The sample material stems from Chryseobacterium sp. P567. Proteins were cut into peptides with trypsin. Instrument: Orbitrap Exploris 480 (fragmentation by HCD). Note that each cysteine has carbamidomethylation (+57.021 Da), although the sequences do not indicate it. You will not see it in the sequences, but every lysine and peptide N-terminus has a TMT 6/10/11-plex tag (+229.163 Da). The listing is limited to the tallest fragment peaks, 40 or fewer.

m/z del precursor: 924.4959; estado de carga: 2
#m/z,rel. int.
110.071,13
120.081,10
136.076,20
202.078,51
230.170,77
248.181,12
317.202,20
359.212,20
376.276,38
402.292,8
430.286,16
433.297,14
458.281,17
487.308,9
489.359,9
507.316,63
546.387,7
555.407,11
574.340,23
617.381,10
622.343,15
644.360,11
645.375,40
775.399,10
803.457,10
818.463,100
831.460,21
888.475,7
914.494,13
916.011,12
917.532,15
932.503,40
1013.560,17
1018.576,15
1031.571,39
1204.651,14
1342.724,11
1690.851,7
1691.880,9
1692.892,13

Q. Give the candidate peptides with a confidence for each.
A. EVWMYNSYLGK (99%)

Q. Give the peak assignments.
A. imm. Y at 136.076, whole tag at 230.170, b1 at 359.212, y1 at 376.276, a2 at 430.286, y2 at 433.297, b2 at 458.281, b3 at 644.360, b4 at 775.399

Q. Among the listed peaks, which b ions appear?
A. b1, b2, b3 and b4.

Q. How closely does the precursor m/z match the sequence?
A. The m/z calculates to 924.4919, so the error is +4.3 ppm.

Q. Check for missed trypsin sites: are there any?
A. No site was missed.

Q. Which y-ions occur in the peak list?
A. y1 and y2.